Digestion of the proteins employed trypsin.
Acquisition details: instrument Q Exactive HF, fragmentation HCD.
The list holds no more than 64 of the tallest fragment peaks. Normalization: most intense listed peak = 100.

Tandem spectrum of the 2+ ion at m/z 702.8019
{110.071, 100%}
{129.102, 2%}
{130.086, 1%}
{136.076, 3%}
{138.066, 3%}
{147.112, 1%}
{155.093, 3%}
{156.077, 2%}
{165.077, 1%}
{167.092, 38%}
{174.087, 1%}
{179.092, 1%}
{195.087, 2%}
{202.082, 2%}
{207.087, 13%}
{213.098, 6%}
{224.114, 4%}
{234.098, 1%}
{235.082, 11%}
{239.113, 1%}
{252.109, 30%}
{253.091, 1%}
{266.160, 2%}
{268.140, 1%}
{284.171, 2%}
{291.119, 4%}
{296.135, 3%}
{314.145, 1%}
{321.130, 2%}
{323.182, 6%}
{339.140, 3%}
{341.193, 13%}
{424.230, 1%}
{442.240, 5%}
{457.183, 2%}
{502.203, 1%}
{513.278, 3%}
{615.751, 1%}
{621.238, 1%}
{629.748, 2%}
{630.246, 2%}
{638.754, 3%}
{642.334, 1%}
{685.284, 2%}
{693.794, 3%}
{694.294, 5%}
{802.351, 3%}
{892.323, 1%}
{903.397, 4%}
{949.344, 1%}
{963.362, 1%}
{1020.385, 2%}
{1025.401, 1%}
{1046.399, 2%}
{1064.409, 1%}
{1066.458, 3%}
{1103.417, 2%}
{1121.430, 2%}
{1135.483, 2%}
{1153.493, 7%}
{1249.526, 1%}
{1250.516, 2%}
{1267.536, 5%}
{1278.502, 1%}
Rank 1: HNSYTC[Carbamidomethyl]EATH[Carbamidomethyl]K, 75%
Neutral mass: 1403.589 Da
What each peak is: 110.071 -> Imm-H, 252.109 -> b2, 341.193 -> y2, 235.082 -> b2-NH3, 1153.493 -> y9, 323.182 -> y2-H2O, 1267.536 -> y10, 694.294 -> precursor-NH3++, 442.240 -> y3, 903.397 -> y7, 224.114 -> a2, 339.140 -> b3, 296.135 -> internal TH[Carbamidomethyl], 513.278 -> y4, 136.076 -> Imm-Y, 802.351 -> y6, 1066.458 -> y8, 693.794 -> precursor-H2O++, 1135.483 -> y9-H2O, 202.082 -> internal NS, 1250.516 -> y10-NH3, 1046.399 -> b9-H2O, 630.246 -> b10++ 13C, 321.130 -> b3-H2O, 129.102 -> y1-H2O, 629.748 -> b10++, 1064.409 -> b9, 234.098 -> b2-H2O, 963.362 -> b8, 892.323 -> b7, 174.087 -> internal NS-CO, 147.112 -> y1, 424.230 -> y3-H2O, 1249.526 -> y10-H2O, 502.203 -> b4, 621.238 -> b10-NH3++, 130.086 -> y1-NH3, 268.140 -> internal TH[Carbamidomethyl]-CO